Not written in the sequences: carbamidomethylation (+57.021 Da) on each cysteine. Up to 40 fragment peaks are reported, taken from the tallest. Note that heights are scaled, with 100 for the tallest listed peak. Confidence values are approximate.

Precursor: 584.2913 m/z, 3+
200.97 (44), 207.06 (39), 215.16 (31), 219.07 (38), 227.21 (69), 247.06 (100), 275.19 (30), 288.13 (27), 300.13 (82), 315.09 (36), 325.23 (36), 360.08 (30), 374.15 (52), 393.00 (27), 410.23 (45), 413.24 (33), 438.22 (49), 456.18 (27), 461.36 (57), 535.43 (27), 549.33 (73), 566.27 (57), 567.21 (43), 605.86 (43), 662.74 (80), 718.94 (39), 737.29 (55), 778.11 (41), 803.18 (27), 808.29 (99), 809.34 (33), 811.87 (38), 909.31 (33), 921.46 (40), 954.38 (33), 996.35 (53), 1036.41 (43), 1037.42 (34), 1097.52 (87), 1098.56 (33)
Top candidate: GAGEILLTSMDSDGEKK (prob. 99%)
Mods: none
Formula: C72H123N19O29S
Precursor mass error: +3.8 ppm
Explained intensity: 36%
Organism: Bacillus subtilis
Stretches of unproven order: G1-A2, G3-E4, D11-D13, G14-E15
Annotation:
y2	275.19
b4	315.09
y4	461.36
y10^2	549.33
y11^2	605.86
y12^2	662.74
y13^2	718.94
y7	778.11
b16^2 or y15-H2O^2	803.18
y15^2	811.87
y8	909.31
y9	996.35
y10	1097.52
y10 13C	1098.56

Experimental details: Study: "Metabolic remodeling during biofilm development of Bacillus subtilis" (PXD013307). Taxonomy: Bacillus subtilis subsp. subtilis NCIB 3610 = ATCC 6051 = DSM 10. Recorded for this sample: strain: NCIB 3610; material: pellicle biofilm cells; time: 32 h. Protein digestion was performed with trypsin. Dissociation method: HCD. MS2 resolution: low (0.5 m/z tolerance).